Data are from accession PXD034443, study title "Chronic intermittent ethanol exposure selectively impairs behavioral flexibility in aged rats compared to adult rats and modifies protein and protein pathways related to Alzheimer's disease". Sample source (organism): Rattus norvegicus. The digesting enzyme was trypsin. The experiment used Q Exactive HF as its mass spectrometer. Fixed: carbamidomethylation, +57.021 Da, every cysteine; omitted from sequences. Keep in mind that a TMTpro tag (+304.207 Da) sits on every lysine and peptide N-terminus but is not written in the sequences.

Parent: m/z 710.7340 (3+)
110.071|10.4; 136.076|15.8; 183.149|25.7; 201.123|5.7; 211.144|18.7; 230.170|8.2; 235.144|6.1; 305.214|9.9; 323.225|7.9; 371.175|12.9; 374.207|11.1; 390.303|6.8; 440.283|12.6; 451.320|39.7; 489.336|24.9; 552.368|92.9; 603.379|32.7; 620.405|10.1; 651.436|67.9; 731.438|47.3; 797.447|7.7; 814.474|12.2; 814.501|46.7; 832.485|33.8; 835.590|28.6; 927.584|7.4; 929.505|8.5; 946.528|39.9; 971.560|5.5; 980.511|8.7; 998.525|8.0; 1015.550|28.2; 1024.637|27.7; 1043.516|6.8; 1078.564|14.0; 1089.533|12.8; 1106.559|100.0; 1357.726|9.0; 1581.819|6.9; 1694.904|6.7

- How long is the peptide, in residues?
  Residue count: 13.

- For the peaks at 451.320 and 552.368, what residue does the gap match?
  Observed 101.048, residue mass 101.048, matched to threonine (T).

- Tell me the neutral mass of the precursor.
  Multiplying (m/z − 1.00728) by 3 gives a neutral mass of 2129.180 Da.

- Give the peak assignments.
  - y1 +K, 451.320
- y2 +T, 552.368
- y3 +V, 651.436
- y4 +Y, 814.501
- y5 +L, 927.584
- y6 +P, 1024.637
- b2 +IA, 489.336
- b3 +N, 603.379
- b4 +Q, 731.438
- b5 +T, 832.485
- b6 +N, 946.528
- b7 +C, 1106.559
- b5-H2O, 814.474
- b6-NH3, 929.505
- b7-NH3, 1089.533
- a1, 390.303
- a7, 1078.564
- int(PL-CO), 183.149
- int(VT), 201.123
- int(PL), 211.144
- int(CPL), 371.175
- int(PLY), 374.207
- imm. Y, 136.076
- whole tag, 305.214

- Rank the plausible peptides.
  #1 IANQTNCPLYVTK: confident

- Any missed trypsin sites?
  None present.

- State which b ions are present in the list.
  b2, b3, b4, b5, b6 and b7.